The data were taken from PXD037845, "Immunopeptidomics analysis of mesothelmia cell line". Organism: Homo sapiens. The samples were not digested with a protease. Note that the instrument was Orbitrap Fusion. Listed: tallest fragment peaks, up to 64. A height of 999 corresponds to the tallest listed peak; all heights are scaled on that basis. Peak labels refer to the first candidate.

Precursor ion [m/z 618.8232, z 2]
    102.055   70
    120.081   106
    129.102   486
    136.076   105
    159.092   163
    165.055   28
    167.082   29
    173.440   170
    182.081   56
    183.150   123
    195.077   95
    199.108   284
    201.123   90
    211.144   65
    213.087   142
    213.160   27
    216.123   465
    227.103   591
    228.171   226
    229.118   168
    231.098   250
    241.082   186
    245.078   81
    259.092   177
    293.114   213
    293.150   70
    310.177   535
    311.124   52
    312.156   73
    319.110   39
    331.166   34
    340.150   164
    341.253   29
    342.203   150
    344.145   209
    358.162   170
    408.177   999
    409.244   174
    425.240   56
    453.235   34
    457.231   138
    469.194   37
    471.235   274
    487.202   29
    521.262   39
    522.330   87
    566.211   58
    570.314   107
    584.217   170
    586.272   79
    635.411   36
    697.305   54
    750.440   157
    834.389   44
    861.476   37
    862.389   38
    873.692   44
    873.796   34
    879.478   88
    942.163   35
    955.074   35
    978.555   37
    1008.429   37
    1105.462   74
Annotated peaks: 102.055 a1; 136.076 Y immonium; 182.081 y1; 231.098 a2; 241.082 b2-18; 259.092 b2; 293.150 y2-17; 310.177 y2; 340.150 b3-18; 341.253 internal-IVK; 342.203 internal-DLI; 344.145 internal-VED; 358.162 b3; 409.244 y3; 457.231 internal-VEDL; 469.194 b4-18; 487.202 b4; 522.330 y4; 584.217 b5-18; 635.411 y5; 697.305 b6-18; 750.440 y6; 861.476 y7-18; 879.478 y7; 978.555 y8
Top hit: EEVEDLIVKY (near certain, 99%)
PTMs: none
Elemental formula: C56H89N11O20
Calculated mass: 1235.6285 Da
Matched intensity: 36%
From protein: 4-aminobutyrate aminotransferase, mitochondrial (ABAT, P80404)
Residues: 271-280
Protein's organism: Homo sapiens
Neutral mass: 1235.632 Da
Stretches of unproven order: none